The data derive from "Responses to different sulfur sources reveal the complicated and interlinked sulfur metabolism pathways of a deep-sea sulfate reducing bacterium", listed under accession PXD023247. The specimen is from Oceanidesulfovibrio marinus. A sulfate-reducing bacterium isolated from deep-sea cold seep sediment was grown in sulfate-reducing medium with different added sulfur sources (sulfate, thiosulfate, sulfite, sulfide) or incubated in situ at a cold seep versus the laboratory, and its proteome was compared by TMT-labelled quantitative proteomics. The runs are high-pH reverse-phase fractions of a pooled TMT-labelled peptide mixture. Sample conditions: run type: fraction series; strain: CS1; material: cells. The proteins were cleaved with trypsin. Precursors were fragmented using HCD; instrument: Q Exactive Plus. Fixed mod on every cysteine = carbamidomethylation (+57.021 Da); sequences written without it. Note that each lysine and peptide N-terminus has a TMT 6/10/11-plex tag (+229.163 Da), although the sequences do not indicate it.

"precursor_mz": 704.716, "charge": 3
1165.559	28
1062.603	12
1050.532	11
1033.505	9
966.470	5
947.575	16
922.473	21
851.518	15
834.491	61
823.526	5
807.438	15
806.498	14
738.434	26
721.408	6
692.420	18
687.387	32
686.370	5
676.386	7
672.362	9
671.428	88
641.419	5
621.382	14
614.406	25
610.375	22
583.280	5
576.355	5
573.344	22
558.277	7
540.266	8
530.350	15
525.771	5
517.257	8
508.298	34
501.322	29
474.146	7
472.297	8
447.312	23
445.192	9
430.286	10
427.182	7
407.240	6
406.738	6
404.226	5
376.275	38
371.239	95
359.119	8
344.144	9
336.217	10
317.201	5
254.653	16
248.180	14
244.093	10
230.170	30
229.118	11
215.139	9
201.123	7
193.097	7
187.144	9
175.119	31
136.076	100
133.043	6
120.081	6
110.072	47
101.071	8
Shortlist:
1. SLALGYIDQDDALHPVR, 0.99
Monoisotopic mass: 2111.1214 Da; Matched intensity: 69%; Bond coverage: 15 of 16; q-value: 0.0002
Peak labels:
  101.071 imm Q
  110.072 imm H
  136.076 imm Y
  175.119 y1
  201.123 internal ID-CO
  229.118 internal ID
  230.170 tag ion
  244.093 internal DQ
  254.653 y4++
  317.201 b1
  359.119 internal DQD
  371.239 y3
  404.226 y7++
  430.286 b2
  474.146 internal DQDD
  501.322 b3
  508.298 y4
  517.257 y9-NH3++
  525.771 y9++
  583.280 y10++
  614.406 b4
  621.382 y5
  671.428 b5
  692.420 y6
  806.498 a6
  807.438 y7
  834.491 b6
  922.473 y8
  947.575 b7
  1033.505 y9-NH3
  1050.532 y9
  1062.603 b8
  1165.559 y10